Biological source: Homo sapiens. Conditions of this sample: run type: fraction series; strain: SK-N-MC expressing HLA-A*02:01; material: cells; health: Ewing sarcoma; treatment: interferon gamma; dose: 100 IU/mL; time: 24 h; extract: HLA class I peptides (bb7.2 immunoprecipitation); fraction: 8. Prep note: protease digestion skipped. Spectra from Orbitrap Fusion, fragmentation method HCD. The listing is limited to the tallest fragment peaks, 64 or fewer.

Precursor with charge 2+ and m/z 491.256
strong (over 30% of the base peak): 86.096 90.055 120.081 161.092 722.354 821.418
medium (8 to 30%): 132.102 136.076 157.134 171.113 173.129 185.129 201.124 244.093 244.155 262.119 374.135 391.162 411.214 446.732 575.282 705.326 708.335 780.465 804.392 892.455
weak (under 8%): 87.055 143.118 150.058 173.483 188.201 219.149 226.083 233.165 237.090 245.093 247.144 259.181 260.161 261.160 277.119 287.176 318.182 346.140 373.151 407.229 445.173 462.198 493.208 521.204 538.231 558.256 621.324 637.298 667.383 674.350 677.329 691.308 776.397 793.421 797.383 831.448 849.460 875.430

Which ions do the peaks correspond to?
{"y1 +A": 90.055, "y2 +A": 161.092, "y3 +V": 260.161, "y4 +F": 407.229, "y7 +FNE": 797.383, "b2 +AL": 185.129, "b5 +FNE": 575.282, "b6 +F": 722.354, "b7 +V": 821.418, "b8 +A": 892.455, "b5-17": 558.256, "b6-17": 705.326, "b7-17": 804.392, "b8-17": 875.430, "a2": 157.134, "a7": 793.421, "int(VA-28)": 143.118, "int(VA)": 171.113, "int(FV-28)": 219.149, "int(NE-18)": 226.083, "int(LF-28)": 233.165, "int(NE)": 244.093, "int(FV)": 247.144, "int(LF)": 261.160, "int(FN)": 262.119, "int(EF)": 277.119, "int(FVA)": 318.182, "int(FNE-18)": 373.151, "int(FNE)": 391.162, "int(FNEF)": 538.231, "imm L/I": 86.096, "imm N": 87.055, "imm F": 120.081}

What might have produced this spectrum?
ALFNEFVAA
Conf.: high, 99%
Other contenders: none in contention

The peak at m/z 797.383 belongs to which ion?
Assignment for m/z 797.383: y7, i.e. the last 7 residues (FNEFVAA), charge 1+.

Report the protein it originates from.
Transcription elongation regulator 1 (TCERG1, O14776), residues 771 to 779.